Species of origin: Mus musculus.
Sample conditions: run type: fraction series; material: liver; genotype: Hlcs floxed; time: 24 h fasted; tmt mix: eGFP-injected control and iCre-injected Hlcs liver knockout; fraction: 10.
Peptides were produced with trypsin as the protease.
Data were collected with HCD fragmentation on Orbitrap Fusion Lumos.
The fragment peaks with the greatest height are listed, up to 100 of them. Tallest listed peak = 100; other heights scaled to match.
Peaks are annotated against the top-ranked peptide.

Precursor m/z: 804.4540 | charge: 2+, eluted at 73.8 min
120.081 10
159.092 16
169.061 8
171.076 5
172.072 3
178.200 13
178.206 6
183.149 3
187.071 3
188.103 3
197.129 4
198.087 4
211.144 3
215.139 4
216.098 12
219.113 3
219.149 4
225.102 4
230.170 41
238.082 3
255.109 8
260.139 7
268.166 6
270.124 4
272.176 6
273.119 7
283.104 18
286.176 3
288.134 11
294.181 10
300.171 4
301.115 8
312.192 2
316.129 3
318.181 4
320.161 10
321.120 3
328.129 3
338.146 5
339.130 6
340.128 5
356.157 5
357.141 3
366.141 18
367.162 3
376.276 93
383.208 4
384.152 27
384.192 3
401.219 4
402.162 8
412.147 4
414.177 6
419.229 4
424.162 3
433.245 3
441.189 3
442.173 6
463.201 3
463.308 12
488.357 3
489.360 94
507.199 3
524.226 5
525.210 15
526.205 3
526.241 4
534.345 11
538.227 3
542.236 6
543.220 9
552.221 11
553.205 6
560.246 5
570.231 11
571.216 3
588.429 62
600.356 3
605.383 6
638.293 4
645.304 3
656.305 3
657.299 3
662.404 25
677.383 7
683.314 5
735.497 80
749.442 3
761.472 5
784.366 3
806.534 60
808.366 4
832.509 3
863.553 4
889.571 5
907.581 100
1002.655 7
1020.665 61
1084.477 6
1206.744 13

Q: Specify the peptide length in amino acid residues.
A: Its length is 12 residues.

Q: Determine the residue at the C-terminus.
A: Lysine [K].

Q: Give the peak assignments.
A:
y1 +K(tmt)	376.276
y2 +L	489.360
y3 +V	588.429
y4 +F	735.497
y5 +A	806.534
y6 +T	907.581
y7 +L	1020.665
y8 +W	1206.744
b2 +EG	187.071
b3 +N	301.115
b4 +T	402.162
y6-H2O	889.571
y7-H2O	1002.655
b2-H2O	169.061
b3-H2O	283.104
b4-H2O	384.152
b5-H2O	570.231
b5-NH3	571.216
b6-H2O	683.314
b7-H2O	784.366
a3	273.119
int. GN	172.072
int. NT-CO	188.103
int. LT-H2O	197.129
int. NT-H2O	198.087
int. LT	215.139
int. NT	216.098
int. AF	219.113
int. TW-CO	260.139
int. LTA-H2O	268.166
int. TW-H2O	270.124
int. WL-CO	272.176
int. LTA	286.176
int. TW	288.134
int. WL	300.171
int. AFV	318.181
int. TAF	320.161
int. TWL-H2O	383.208
int. TWL	401.219
int. TAFV	419.229
int. LTAF	433.245
immonium F	120.081
immonium W	159.092
tag ion	230.170

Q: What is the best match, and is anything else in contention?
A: {"EGNTWLTAFVLK(tmt)": "99%"}

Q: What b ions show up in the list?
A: b2, b3 and b4.

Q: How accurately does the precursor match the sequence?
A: The mass error is +0.8 ppm, as the calculated m/z is 804.4534.

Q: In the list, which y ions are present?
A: y1, y2, y3, y4, y5, y6, y7 and y8.